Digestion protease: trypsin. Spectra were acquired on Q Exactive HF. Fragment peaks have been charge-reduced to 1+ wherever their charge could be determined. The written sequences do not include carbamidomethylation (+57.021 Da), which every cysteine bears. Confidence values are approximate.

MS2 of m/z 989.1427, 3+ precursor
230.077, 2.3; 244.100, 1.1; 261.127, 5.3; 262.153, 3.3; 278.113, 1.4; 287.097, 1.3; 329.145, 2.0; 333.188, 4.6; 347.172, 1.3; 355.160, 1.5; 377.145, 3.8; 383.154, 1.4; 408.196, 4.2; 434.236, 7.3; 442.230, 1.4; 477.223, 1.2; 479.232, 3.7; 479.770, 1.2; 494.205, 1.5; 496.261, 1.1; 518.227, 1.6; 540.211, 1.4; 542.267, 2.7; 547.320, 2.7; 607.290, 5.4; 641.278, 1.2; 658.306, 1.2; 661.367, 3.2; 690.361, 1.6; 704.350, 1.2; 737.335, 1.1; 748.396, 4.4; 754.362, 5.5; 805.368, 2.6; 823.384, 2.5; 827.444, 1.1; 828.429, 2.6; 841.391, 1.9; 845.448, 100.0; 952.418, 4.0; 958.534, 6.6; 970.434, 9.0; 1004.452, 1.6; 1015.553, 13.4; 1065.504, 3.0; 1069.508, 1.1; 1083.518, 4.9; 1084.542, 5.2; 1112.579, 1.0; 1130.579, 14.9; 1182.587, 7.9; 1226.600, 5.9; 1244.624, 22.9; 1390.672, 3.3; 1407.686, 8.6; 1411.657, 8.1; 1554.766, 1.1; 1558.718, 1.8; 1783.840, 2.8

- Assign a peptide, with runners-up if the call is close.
  LM(ox)FAQFSELVNDFYNN(deam)GLPSNLTASR 99%

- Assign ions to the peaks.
  230.077 is internal ND | 261.127 is b2 | 262.153 is y2 | 278.113 is internal YN | 287.097 is internal NN(deam)G | 329.145 is internal VND | 333.188 is y3 | 347.172 is internal FAQ | 377.145 is internal NDF | 408.196 is b3 | 434.236 is y4 | 442.230 is internal LVND | 479.232 is b4 | 479.770 is y9++ | 494.205 is internal M(ox)FAQ | 540.211 is internal NDFY | 547.320 is y5 | 607.290 is b5 | 661.367 is y6 | 690.361 is b6-CH4SO | 704.350 is y13++ | 737.335 is b6-NH3 | 748.396 is y7 | 754.362 is b6 | 823.384 is b7-H2O | 827.444 is y8-H2O | 828.429 is y8-NH3 | 841.391 is b7 | 845.448 is y8 | 952.418 is b8-H2O | 958.534 is y9 | 970.434 is b8 | 1015.553 is y10 | 1065.504 is b9-H2O | 1083.518 is b9 | 1112.579 is y11-H2O | 1130.579 is y11 | 1182.587 is b10 | 1244.624 is y12 | 1390.672 is y13-NH3 | 1407.686 is y13 | 1411.657 is b12 | 1554.766 is y14 | 1558.718 is b13 | 1783.840 is y16

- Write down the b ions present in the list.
  b2, b3, b4, b5, b6, b7, b8, b9, b10, b12 and b13.

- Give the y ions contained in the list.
  y2, y3, y4, y5, y6, y7, y8, y9, y10, y11, y12, y13, y14 and y16.

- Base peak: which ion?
  For m/z 845.448, the assignment is y8: the last 8 residues (PSNLTASR), charge 1+.

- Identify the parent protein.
  Phenylalanine ammonia-lyase 1 (PAL1, P35510), residues 431 to 456; the same sequence is also encoded elsewhere (other genes: 1).